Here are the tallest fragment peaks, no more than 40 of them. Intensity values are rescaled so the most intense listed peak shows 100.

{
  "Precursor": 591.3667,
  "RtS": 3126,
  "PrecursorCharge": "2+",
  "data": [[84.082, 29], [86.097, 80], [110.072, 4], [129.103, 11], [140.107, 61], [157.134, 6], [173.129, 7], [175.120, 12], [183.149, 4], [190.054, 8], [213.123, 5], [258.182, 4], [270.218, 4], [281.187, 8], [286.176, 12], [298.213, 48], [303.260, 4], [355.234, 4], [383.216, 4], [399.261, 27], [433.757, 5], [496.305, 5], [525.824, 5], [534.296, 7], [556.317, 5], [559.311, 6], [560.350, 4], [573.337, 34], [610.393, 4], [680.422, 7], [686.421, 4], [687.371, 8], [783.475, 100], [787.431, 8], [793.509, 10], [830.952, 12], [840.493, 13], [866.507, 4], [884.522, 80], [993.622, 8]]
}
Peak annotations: 175.120 -> y1, 573.337 -> y5, 686.421 -> y6, 783.475 -> y7, 884.522 -> y8, 298.213 -> b2, 399.261 -> b3, 866.507 -> y8-H2O, 433.757 -> y8-H2O^2, 525.824 -> y9-H2O^2, 281.187 -> b2-NH3, 270.218 -> a2, 258.182 -> internal-K(prop)T-CO, 286.176 -> internal-K(prop)T, 86.097 -> immonium L/I
ID: IK(prop)TPIPTSLR, probability 90%
Modified residues: propionylation on K2; Molecular formula: C54H96N14O15; Theoretical neutral mass: 1180.7180 Da; Explained intensity: 64%; Bond coverage: 5 of 9; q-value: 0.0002; Protein match: Large ribosomal subunit protein uL14m (MRPL14, Q6P1L8); Location: 119-128; Precursor neutral mass: 1180.719 Da

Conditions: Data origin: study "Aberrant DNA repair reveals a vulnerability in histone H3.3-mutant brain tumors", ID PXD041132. The material is from Homo sapiens. Enzymatic digestion was performed using trypsin. Instrument: Q Exactive HF, HCD.